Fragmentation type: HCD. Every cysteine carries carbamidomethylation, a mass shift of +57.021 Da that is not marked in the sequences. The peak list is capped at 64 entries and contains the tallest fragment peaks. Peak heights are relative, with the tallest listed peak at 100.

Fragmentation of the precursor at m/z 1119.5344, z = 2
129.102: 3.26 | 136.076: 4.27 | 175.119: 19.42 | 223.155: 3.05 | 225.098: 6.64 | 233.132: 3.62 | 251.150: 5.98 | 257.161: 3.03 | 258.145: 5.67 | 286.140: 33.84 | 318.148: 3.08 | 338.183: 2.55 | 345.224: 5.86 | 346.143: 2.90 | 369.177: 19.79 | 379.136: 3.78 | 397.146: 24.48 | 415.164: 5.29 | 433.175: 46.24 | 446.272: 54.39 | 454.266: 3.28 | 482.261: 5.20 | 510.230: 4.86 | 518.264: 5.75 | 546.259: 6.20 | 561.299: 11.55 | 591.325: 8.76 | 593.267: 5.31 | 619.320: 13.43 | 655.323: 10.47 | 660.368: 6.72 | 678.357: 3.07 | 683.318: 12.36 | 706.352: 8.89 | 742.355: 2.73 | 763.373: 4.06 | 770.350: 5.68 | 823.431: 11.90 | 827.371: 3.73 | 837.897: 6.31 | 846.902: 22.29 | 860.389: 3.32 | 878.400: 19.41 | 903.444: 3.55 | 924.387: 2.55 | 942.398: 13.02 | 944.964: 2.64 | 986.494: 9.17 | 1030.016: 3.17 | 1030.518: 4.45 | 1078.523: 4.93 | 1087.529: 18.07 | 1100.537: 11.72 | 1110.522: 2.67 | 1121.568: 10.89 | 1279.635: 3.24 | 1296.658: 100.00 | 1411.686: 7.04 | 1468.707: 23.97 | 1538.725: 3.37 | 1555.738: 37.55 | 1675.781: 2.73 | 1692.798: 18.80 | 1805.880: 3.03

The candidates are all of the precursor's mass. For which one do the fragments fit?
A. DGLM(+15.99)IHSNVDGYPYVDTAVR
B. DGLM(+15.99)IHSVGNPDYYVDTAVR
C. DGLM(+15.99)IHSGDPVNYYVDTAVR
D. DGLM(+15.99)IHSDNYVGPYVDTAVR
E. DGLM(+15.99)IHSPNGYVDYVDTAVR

C, i.e. DGLM(+15.99)IHSGDPVNYYVDTAVR. b and y ions with a match: 17 for A, 18 for B, 24 for C, 17 for D and 17 for E.

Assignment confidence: firm, 99%
Matched peaks: Y immonium (136.08); y(1) (175.12); int IH-CO (223.16); int HS (225.10); int IH (251.15); y(2)-NH3 (257.16); a(3) (258.15); b(3) (286.14); int GLM(+15.99) (318.15); int IHS (338.18); y(3) (345.22); b(4)-CH4SO (369.18); int HSGD (397.15); b(4)-H2O (415.16); b(4) (433.18); y(4) (446.27); b(5)-CH4SO (482.26); a(5) (518.26); b(5) (546.26); y(5) (561.30); b(6)-CH4SO (619.32); a(6) (655.32); y(6) (660.37); b(6) (683.32); y(12)^2 (706.35); a(7) (742.36); b(8)-CH4SO (763.37); b(7) (770.35); y(7) (823.43); b(8) (827.37); y(15)-H2O^2 (837.90); y(15)^2 (846.90); b(9)-CH4SO (878.40); y(16)^2 (903.44); b(9)-H2O (924.39); b(9) (942.40); y(8) (986.49); p-CH4SO^2 (1087.53); y(9) (1100.54); p-H2O^2 (1110.52); y(11)-NH3 (1279.64); y(11) (1296.66); y(12) (1411.69); y(13) (1468.71); y(14)-NH3 (1538.73); y(14) (1555.74); y(15)-NH3 (1675.78); y(15) (1692.80); y(16) (1805.88)